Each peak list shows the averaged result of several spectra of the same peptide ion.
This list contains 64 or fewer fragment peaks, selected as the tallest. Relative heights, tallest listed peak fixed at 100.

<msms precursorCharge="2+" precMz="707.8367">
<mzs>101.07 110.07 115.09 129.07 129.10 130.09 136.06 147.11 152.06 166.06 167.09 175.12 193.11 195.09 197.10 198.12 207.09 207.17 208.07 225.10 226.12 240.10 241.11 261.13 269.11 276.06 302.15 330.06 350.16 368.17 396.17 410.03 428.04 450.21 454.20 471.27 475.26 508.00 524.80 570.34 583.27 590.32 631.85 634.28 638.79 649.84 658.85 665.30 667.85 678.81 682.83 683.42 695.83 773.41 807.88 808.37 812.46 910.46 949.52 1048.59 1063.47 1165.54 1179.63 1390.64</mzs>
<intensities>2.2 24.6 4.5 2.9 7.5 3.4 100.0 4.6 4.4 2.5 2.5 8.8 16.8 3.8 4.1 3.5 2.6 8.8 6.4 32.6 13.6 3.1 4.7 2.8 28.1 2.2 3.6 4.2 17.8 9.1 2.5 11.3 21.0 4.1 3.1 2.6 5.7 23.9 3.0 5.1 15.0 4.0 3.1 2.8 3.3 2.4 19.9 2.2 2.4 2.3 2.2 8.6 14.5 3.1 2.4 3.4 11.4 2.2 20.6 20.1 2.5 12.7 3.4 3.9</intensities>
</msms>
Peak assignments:
- 175.12: y1
- 269.11: b2
- 368.17: b3
- 634.28: b5
- 471.27: y4-H3PO4
- 570.34: y5-H3PO4
- 683.42: y6-H3PO4
- 812.46: y7-H3PO4
- 949.52: y8-H3PO4
- 475.26: y8-H3PO4++
- 1048.59: y9-H3PO4
- 524.80: y9-H3PO4++
- 1179.63: y10-H3PO4
- 590.32: y10-H3PO4++
- 350.16: b3-H2O
- 241.11: a2
- 658.85: p-H3PO4++
- 110.07: immonium H
First choice: HMVHELVS(ph)NLR
Match probability: 0.99
Mods: phosphorylation on S8
Formula: C57H96N19O19PS
Calculated mass: 1413.6588 Da
Bonds covered: 4 of 10
Source protein: Triosephosphate isomerase (tpiA, P0A858)
Residues: 17-27
Organism: Escherichia coli
Order taken from the database: H1-M2, H4-E5, L6-L10

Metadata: Organism(s): Escherichia coli. Precursor fragmentation: HCD.